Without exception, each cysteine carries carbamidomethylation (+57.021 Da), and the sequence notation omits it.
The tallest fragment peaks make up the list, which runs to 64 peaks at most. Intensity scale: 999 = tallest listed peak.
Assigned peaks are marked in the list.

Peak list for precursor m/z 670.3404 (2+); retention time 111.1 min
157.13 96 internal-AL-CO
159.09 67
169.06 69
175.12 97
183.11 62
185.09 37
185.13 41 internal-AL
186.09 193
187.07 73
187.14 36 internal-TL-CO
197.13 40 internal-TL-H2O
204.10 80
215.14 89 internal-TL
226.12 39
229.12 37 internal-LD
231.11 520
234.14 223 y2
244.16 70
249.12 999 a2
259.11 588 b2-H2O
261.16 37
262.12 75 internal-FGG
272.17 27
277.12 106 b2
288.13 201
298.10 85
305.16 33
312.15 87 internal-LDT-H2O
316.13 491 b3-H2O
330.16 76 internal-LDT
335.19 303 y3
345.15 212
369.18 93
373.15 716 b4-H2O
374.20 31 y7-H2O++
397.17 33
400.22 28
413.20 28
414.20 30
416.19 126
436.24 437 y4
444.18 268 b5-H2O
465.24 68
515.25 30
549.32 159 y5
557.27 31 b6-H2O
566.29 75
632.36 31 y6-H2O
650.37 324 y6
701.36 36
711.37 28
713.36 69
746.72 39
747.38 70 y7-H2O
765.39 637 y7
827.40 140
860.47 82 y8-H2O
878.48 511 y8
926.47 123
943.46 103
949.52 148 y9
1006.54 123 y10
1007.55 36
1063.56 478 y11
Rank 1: EFGGALDTLTTSK (0.99)
Mods: none; Molecular formula: C58H94N14O22; Precursor mass error: -0.3 ppm; Measured neutral mass: 1338.666 Da; Order not shown by the fragments: E1-F2, S12-K13

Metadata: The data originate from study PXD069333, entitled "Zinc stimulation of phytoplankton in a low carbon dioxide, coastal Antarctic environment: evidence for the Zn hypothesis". Shipboard incubation experiments with natural coastal Antarctic phytoplankton communities tested whether zinc, iron and vitamin B12 limit growth. Seawater was amended with iron, zinc, B12, combinations, or the iron chelator desferrioxamine B, and the biomass was analysed by metaproteomics to detect zinc and iron stress proteins. Experimental condition: organism: marine phytoplankton community (marine metagenome); material: seawater particulate biomass on GFF filter; setting: coastal Antarctic surface ocean, shipboard incubation. The peptides result from digestion with trypsin. Data were collected on Orbitrap Fusion.